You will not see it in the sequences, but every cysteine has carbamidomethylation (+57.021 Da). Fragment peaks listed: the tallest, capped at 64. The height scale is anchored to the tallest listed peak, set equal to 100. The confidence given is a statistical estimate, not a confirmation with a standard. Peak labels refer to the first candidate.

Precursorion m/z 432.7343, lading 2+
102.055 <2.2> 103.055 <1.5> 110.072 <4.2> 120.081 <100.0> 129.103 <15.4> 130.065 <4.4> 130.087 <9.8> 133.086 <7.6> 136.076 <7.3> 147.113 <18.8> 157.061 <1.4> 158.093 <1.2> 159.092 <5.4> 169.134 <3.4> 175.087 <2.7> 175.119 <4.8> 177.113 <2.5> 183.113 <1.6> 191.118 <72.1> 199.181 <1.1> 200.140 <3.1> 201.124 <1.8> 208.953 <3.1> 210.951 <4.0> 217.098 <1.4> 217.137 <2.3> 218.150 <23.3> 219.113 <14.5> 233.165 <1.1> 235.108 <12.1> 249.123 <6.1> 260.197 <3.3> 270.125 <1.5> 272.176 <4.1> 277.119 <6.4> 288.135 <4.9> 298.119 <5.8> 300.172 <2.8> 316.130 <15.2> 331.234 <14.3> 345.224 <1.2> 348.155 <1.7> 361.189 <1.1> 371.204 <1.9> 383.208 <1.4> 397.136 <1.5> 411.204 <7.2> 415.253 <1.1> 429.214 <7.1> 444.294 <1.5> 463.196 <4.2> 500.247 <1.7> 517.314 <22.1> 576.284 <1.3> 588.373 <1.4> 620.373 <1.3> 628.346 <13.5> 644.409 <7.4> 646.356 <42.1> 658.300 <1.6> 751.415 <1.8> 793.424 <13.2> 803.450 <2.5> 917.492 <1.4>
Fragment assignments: [(147.113, "y1"), (218.150, "y2"), (331.234, "y3"), (517.314, "y4"), (646.356, "y5"), (793.424, "y6"), (219.113, "b2"), (348.155, "b3"), (129.103, "y1-18"), (130.087, "y1-17"), (200.140, "y2-18"), (201.124, "y2-17"), (628.346, "y5-18"), (191.118, "a2"), (249.123, "int(FE-28)"), (272.176, "int(WL-28)"), (277.119, "int(FE)"), (288.135, "int(EW-28)"), (298.119, "int(EW-18)"), (300.172, "int(WL)"), (316.130, "int(EW)"), (411.204, "int(EWL-18)"), (429.214, "int(EWL)"), (463.196, "int(FEW)"), (500.247, "int(EWLA)"), (576.284, "int(FEWL)"), (102.055, "immonium E"), (120.081, "immonium F"), (159.092, "immonium W")]
Rank 1: AFEWLAK
ID confidence: 0.99
Modifications: none | Molecular formula: C43H61N9O10 | Monoisotopic mass: 863.4541 Da | Precursor error: -0.1 ppm | Share of listed intensity explained: 82% | Cleavages seen: 6 of 6 | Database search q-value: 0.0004 | Protein match: Small GTP-binding protein Rab11 (Tb08.29H22.590, D6XLG8) | Position in protein: 160-166

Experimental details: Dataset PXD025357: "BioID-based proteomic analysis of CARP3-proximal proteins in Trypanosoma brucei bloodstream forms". The sample is from Trypanosoma brucei. Sample conditions: material: cells; time: bloodstream form. Proteolytic enzyme: trypsin. Analysis was carried out on Q Exactive. The peak lists were processed by MaxQuant, which moves fragments of known charge to their 1+ m/z.